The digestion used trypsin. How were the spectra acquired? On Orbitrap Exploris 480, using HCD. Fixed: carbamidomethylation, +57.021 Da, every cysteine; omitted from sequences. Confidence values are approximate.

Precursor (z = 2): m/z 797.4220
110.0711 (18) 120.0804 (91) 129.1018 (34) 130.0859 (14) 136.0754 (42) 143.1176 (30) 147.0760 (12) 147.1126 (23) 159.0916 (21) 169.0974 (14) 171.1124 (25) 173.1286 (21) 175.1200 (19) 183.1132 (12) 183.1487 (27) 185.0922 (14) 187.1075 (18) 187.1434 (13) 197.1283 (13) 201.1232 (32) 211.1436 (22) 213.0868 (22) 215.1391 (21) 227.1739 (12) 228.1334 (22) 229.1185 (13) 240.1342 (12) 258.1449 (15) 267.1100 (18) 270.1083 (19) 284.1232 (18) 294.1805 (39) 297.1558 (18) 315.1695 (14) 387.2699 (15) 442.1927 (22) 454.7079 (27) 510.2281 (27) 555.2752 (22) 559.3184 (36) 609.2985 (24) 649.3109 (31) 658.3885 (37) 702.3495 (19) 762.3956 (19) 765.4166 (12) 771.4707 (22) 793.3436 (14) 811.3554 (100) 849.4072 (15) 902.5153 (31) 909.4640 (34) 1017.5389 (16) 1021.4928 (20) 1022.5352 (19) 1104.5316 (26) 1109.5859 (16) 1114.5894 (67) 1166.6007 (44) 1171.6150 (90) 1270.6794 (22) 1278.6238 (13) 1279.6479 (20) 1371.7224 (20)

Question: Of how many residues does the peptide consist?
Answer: 16 residues.

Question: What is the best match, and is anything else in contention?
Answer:
1. GLGSIGSFLLGSETQK [90%]

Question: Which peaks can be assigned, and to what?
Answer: y1 at 147.1126 | y6 at 649.3109 | y7 at 762.3956 | y9 at 1022.5352 | y10 at 1109.5859 | y11 at 1166.6007 | b2 at 171.1124 | b3 at 228.1334 | b4 at 315.1695 | y1-H2O at 129.1018 | y1-NH3 at 130.0859 | y2-NH3 at 258.1449 | b4-H2O at 297.1558 | a2 at 143.1176 | imm F at 120.0804

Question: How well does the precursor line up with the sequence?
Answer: The calculated m/z is 797.4278, so the error is -7.2 ppm.

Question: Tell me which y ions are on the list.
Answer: y1, y6, y7, y9, y10 and y11.

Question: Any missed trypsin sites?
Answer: Missed sites: 0.